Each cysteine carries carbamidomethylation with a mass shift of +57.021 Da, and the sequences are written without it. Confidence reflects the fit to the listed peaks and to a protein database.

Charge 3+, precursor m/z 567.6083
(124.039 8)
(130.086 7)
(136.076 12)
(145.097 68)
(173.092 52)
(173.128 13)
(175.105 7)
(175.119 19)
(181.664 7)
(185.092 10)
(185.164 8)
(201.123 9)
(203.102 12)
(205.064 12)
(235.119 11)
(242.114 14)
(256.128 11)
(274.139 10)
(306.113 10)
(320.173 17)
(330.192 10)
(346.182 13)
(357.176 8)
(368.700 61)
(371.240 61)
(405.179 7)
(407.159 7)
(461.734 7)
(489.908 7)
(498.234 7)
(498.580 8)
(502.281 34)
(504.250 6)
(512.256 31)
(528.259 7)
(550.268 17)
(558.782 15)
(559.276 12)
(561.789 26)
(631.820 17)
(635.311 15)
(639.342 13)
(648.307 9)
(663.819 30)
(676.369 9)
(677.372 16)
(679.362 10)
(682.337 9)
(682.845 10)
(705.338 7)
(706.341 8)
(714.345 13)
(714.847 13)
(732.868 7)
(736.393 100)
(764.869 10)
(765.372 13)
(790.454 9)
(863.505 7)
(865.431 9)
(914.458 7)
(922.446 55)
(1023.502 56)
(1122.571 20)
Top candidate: TATTGM[Oxidation]VTGEPHMPVR [0.99]
Elemental formula: C70H117N21O24S2
Precursor error: +0.5 ppm
Intensity explained: 77%
Bonds covered: 13 of 15
Protein: Putative ligase Rv1013 (pks16, O05598)
Protein positions: 14-29
Organism: Mycobacterium tuberculosis
Residues the ladder does not order: T1-A2, P14-V15
Labelled peaks: 175.119 [y_1]; 371.240 [y_3]; 502.281 [y_4]; 639.342 [y_5]; 320.173 [y_5++]; 736.393 [y_6]; 368.700 [y_6++]; 865.431 [y_7]; 922.446 [y_8]; 461.734 [y_8++]; 1023.502 [y_9]; 512.256 [y_9++]; 1122.571 [y_10]; 561.789 [y_10++]; 635.311 [y_11++]; 663.819 [y_12++]; 714.345 [y_13++]; 764.869 [y_14++]; 173.092 [b_2]; 274.139 [b_3]; 631.820 [y_12-CH4SO++]; 705.338 [y_13-H2O++]; 732.868 [y_14-CH4SO++]; 256.128 [b_3-H2O]; 357.176 [b_4-H2O]; 145.097 [a_2]; 173.128 [VT-CO internal]; 185.092 [TT-H2O internal]; 201.123 [VT internal]; 203.102 [TT internal]; 205.064 [GM[Oxidation] internal]; 235.119 [PH internal]; 306.113 [TGM[Oxidation] internal]; 405.179 [TGM[Oxidation]V internal]; 407.159 [TTGM[Oxidation] internal]; 714.847 [y_13++ M+1]; 765.372 [y_14++ M+1]

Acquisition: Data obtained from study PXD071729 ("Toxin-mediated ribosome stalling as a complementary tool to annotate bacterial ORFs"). The sample analysed here came from Mycobacterium tuberculosis H37Rv. Digestion protease: trypsin. The peptides were measured on Orbitrap Eclipse.